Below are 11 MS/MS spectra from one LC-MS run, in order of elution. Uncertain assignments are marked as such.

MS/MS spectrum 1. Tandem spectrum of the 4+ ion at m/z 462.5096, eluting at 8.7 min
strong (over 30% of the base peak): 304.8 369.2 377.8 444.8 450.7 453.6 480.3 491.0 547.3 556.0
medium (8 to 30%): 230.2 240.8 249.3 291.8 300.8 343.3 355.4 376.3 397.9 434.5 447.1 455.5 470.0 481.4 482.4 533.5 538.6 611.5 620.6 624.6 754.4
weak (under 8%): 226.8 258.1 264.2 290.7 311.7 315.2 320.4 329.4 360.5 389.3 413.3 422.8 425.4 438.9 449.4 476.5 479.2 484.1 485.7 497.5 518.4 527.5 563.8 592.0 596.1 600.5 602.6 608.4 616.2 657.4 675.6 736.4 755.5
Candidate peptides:
#1 [TMT6plex]-IHQEGDALPGHSK[TMT6plex] (prob. 0.99)
Elemental formula: C75[13C]8H133N21[15N]2O24
Precursor error: -0.5 ppm
Species: Homo sapiens
Explained peaks: 369.2: b4^2, 377.8: y5^2, 491.0: b7^2, 480.3: b2, 556.0: y9^2, 547.3: b8^2, 304.8: b3^2, 620.6: y10^2, 455.5: b6^2, 300.8: y3^2, 481.4: b2 13C, 470.0: y7^2, 434.5: y6^2, 611.5: y10-H2O^2, 376.3: y1, 624.6: b10^2, 240.8: b2^2, 343.3: b1, 754.4: y5, 397.9: b5^2, 527.5: y8^2, 657.4: y4, 755.5: y5 13C, 600.5: y3, 315.2: a1, 608.4: b3

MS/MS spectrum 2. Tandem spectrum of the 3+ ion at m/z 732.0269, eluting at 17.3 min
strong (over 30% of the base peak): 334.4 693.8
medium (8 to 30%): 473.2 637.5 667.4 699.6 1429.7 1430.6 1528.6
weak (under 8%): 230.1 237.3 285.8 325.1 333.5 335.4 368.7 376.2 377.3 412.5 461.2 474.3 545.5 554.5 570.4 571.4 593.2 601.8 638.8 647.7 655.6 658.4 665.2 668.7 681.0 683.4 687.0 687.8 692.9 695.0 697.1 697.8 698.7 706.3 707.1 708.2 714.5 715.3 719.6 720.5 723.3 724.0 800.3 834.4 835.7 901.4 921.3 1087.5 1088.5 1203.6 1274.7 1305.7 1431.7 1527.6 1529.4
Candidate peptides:
#1 [TMT6plex]-EVAEAATGEDASS[Phospho]PPPK[TMT6plex] (prob. 0.98)
Elemental formula: C85[13C]8H151N20[15N]2O36P
Precursor error: -0.9 ppm
Species: Homo sapiens
Explained peaks: 334.4: y4^2, 699.6: precursor-H3PO4^3, 1430.6: b13-H3PO4 13C, 1429.7: b13-H3PO4, 667.4: y4, 637.5: b11^2, 473.2: y2, 1528.6: b13 13C, 1527.6: b13, 285.8: y3^2, 376.2: y1, 570.4: y3, 681.0: b12^2, 834.4: y5, 554.5: y8^2, 474.3: y2 13C, 800.3: b6, 461.2: y6^2, 368.7: y5-H3PO4^2, 715.3: b13-H3PO4^2, 921.3: y6, 237.3: y2^2, 377.3: y1 13C, 1087.5: b9, 571.4: y3 13C, 1088.5: b9 13C

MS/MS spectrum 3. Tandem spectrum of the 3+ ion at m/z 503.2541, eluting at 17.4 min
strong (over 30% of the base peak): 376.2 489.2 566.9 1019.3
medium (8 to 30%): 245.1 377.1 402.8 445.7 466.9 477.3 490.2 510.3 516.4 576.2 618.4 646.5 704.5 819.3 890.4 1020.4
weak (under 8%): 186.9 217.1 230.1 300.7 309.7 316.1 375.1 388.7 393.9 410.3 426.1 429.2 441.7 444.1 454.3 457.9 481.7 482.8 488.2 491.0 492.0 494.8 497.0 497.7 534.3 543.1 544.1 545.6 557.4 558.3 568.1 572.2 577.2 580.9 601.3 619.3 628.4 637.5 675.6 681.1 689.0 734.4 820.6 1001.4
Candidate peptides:
#1 SEMEVQDAELK[TMT6plex] (prob. 0.99)
Elemental formula: C60[13C]4H107N14[15N]O24S
Precursor error: -2.2 ppm
Species: Homo sapiens
Explained peaks: 566.9: b10^2, 376.2: y1, 489.2: y2, 1019.3: b9, 510.3: b9^2, 704.5: b6, 576.2: b5, 618.4: y3, 445.7: b8^2, 1020.4: b9 13C, 466.9: y6^2, 245.1: y2^2, 646.5: y9^2, 402.8: y5^2, 377.1: y1 13C, 516.4: y7^2, 477.3: b4, 890.4: b8, 490.2: y2 13C, 819.3: b7, 577.2: b5 13C, 580.9: y8^2, 309.7: y3^2, 619.3: y3 13C, 410.3: b7^2, 1001.4: b9-H2O, 217.1: b2

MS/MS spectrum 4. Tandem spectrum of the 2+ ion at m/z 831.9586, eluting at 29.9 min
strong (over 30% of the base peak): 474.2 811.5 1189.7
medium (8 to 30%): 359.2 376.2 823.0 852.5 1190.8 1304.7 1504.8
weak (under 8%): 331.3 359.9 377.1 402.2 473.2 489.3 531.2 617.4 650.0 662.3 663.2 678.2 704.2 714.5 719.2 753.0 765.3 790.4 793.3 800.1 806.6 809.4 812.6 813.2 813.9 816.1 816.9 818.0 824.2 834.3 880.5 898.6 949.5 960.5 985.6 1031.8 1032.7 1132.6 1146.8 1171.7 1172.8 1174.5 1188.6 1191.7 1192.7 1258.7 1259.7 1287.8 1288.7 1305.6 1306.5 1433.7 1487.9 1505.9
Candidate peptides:
#1 [TMT6plex]-EN[Deamidated]GFSSPPQIK[TMT6plex] (prob. 0.98)
Elemental formula: C69[13C]8H121N15[15N]2O23
Precursor error: -0.2 ppm
Species: Homo sapiens
Explained peaks: 1189.7: y9, 474.2: b2, 811.5: y5, 1190.8: y9 13C, 852.5: b6, 823.0: precursor-H2O^2, 376.2: y1, 359.2: b1, 1304.7: y10, 898.6: y6, 985.6: y7, 489.3: y2, 714.5: y4, 765.3: b5, 1174.5: b9, 331.3: a1, 812.6: y5 13C, 678.2: b4, 1305.6: y10 13C, 1171.7: y9-H2O, 617.4: y3, 531.2: b3, 1132.6: y8, 1172.8: y9-H2O 13C, 949.5: b7

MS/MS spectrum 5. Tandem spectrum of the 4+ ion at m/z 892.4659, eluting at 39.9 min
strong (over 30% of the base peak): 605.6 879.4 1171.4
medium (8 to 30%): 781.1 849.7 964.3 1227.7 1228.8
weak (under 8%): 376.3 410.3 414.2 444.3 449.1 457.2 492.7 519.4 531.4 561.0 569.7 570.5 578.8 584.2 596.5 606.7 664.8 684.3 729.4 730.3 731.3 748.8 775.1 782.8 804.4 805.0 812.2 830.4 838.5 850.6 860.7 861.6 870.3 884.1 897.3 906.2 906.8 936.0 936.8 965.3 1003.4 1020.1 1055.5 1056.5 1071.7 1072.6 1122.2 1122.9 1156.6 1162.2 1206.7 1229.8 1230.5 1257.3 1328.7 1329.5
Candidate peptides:
#1 [TMT6plex]-TLSPTPASATAPTSQGIPTS[Phospho]DEESTPK[TMT6plex]K[TMT6plex] (prob. 0.55)
#2 [TMT6plex]-TLSPTPASATAPTSQGIPTSDEEST[Phospho]PK[TMT6plex]K[TMT6plex] (prob. 0.20)
#3 [TMT6plex]-TLSPTPASATAPTSQGIPT[Phospho]SDEESTPK[TMT6plex]K[TMT6plex] (prob. 0.10)
#4 [TMT6plex]-TLSPTPASATAPTSQGIPTSDEES[Phospho]TPK[TMT6plex]K[TMT6plex] (prob. 0.05)
Positional isomers that this scan does not fully resolve.
Species: Homo sapiens
Explained peaks, taking the likeliest candidate: 879.4: b7-H2O or y11^2, 781.1: y17^3 or y10-H3PO4^2, 964.3: y13^2, 1227.7: b11, 849.7: b16^2, 729.4: b5, 730.3: b5 13C, 1156.6: b10

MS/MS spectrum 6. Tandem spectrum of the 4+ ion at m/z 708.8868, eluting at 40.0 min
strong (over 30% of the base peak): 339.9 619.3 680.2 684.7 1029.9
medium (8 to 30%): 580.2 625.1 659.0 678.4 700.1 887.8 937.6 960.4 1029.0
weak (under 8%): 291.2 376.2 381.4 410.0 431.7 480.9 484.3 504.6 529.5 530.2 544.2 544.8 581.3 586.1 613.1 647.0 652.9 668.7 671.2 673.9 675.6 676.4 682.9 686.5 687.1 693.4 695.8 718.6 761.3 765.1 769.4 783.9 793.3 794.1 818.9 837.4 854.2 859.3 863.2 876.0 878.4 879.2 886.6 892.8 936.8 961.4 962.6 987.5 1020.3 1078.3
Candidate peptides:
#1 [TMT6plex]-EATAQK[TMT6plex]PTGSVGSTVTT[Phospho]PPPLVR (prob. 0.90)
Elemental formula: C115[13C]8H209N30[15N]2O41P
Precursor error: -0.7 ppm
Species: Homo sapiens
Explained peaks: 684.7: precursor-H3PO4^4, 339.9: y6^2, 1029.0: b17-H3PO4^2, 678.4: y6, 960.4: y8, 887.8: b14^2, 484.3: y4, 765.1: b11^2, 859.3: y7, 291.2: y5^2, 652.9: y12^2

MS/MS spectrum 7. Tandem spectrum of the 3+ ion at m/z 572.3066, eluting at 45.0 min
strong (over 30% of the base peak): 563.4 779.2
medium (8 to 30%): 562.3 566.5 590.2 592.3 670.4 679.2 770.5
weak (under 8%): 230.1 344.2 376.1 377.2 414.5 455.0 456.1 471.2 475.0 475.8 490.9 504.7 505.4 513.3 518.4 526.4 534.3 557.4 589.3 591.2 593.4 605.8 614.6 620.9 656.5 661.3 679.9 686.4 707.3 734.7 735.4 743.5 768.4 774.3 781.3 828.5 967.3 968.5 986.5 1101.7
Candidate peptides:
#1 [TMT6plex]-NMDAIIVDSEK[TMT6plex], carrying a sodium ion in place of a proton (+21.982 Da) at an undetermined site (prob. 0.90)
Species: Homo sapiens
Explained peaks: 563.4: y8^2, 590.2: b3, 562.3: a3 or b8^2, 592.3: y3, 566.5: precursor-H2O^3, 670.4: b10^2, 376.1: y1, 591.2: b3 13C, 686.4: y10^2, 593.4: y3 13C, 661.3: b4, 377.2: y1 13C

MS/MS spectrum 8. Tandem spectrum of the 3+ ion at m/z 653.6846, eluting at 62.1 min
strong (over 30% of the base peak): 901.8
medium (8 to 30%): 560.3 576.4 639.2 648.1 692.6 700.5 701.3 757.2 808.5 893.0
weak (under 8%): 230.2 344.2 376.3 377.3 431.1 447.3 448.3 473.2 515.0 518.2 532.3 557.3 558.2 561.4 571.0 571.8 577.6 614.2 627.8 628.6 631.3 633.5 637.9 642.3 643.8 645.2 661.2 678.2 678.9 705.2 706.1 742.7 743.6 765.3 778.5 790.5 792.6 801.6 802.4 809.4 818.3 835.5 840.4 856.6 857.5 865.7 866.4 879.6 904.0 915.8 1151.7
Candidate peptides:
#1 [TMT6plex]-NSETFPTILEEAK[TMT6plex] with a sodium ion in place of a proton (+21.982 Da) (unlocalised) (prob. 0.90)
Species: Homo sapiens
Explained peaks: 757.2: b11^2, 692.6: b10^2, 700.5: y10^2, 576.4: y3 or y8^2, 808.5: y12^2 or b5, 560.3: b3, 447.3: y2, 376.3: y1, 792.6: b12^2, 344.2: b1, 561.4: b3 13C, 448.3: y2 13C, 377.3: y1 13C

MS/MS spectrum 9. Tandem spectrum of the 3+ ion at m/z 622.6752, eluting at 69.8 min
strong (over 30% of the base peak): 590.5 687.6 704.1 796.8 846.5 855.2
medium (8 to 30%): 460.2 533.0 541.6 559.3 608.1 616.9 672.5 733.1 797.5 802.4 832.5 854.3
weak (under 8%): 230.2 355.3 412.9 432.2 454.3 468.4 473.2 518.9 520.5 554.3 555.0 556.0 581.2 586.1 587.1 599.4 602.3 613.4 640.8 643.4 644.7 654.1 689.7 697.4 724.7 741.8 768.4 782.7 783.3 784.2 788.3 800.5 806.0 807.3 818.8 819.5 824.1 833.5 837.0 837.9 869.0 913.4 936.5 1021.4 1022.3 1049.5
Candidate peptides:
#1 [TMT6plex]-TEVIQLEDTLAQVR, carrying a sodium ion in place of a proton (+21.982 Da) at an undetermined site (prob. 0.90)
Explained peaks: 590.5: b8^2, 687.6: y6, 846.5: b13^2, 796.8: b12^2, 704.1: y12^2, 533.0: b7^2, 616.9: precursor-H2O^3, 559.3: b3, 460.2: b2, 802.4: y7, 733.1: b11^2, 672.5: b4, 800.5: b5, 640.8: b9^2, 768.4: y13^2, 697.4: b10^2, 936.5: y8-NH3, 1049.5: y9-NH3, 432.2: a2, 473.2: y4

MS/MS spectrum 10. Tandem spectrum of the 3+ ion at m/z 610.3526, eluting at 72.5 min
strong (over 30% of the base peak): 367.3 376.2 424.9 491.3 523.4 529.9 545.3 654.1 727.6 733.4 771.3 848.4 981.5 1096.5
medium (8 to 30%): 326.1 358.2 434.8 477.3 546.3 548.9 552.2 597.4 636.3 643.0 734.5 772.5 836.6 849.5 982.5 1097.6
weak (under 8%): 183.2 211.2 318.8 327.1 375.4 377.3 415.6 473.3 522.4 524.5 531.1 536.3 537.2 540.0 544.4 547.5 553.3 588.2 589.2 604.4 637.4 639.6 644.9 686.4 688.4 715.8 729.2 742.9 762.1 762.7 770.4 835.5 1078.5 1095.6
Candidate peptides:
#1 [TMT6plex]-N[Deamidated]SIPEPIDPLFK[TMT6plex] (prob. 0.95)
Elemental formula: C80[13C]8H139N15[15N]2O24
Precursor error: -1.5 ppm
Explained peaks: 367.3: y4^2, 529.9: y7^2, 771.3: b5, 523.4: y2, 424.9: y5^2, 727.6: b11^2, 733.4: y4, 1096.5: b8, 654.1: b10^2, 545.3: b3, 376.2: y1, 491.3: b7^2, 981.5: b7, 848.4: y5, 597.4: b9^2, 1097.6: b8 13C, 548.9: b8^2, 434.8: b6^2, 643.0: y9^2, 734.5: y4 13C, 772.5: b5 13C, 982.5: b7 13C, 849.5: y5 13C, 636.3: y3, 358.2: y1-H2O, 546.3: b3 13C, 524.5: y2 13C, 377.3: y1 13C, 637.4: y3 13C, 1078.5: b8-H2O, 644.9: b10-H2O^2, 742.9: y11^2, 318.8: y3^2, 588.2: b9-H2O^2

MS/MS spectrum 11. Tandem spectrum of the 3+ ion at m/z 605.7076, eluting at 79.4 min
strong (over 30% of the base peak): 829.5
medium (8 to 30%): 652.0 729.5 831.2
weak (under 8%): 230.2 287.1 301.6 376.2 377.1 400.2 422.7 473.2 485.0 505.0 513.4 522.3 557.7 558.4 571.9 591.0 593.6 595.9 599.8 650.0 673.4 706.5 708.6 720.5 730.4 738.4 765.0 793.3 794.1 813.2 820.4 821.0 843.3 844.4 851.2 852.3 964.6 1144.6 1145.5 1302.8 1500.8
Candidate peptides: none found

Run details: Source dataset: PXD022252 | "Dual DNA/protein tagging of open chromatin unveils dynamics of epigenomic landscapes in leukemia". Biological source: Homo sapiens. The sample: material: nuclear lysate; extract: streptavidin enrichment of biotin-tagged chromatin proteins. Enzyme used for proteolysis: trypsin. MS/MS on LTQ Orbitrap, fragmentation by CID. MS2 resolution: low (0.5 m/z tolerance).